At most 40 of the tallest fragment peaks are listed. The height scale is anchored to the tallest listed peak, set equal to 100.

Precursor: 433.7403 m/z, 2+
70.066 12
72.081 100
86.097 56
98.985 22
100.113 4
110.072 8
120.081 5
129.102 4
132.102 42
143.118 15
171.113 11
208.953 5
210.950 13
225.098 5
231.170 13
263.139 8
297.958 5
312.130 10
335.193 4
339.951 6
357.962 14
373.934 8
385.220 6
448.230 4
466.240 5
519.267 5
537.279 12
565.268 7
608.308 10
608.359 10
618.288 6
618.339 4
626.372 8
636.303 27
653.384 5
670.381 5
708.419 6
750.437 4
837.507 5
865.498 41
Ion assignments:
132.102 → y1 +I
231.170 → y2 +V
225.098 → b2 +SH
312.130 → b3 +S
565.268 → b6 +PGV
537.279 → a6
143.118 → int. VA-CO
171.113 → int. VA
70.066 → immonium P
72.081 → immonium V
86.097 → immonium L/I
110.072 → immonium H
Rank 1: SHSPGVAVI, confident, 99%
Theoretical neutral mass: 865.4658 Da
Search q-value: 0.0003
From protein: Ataxin-1 (ATXN1, P54253)
Residues: 621-629
Taxon: Homo sapiens
Order not shown by the fragments: S1-H2, P4-V6

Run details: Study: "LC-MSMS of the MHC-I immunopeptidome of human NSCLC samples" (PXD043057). The specimen is from Homo sapiens. Recorded for this sample: material: lung tumor tissue; clinical group: non-small cell lung carcinoma; extract: MHC class I immunoprecipitation (W6/32), eluted peptides. The peptides were not produced by a protease digestion step. Instrument: orbitrap.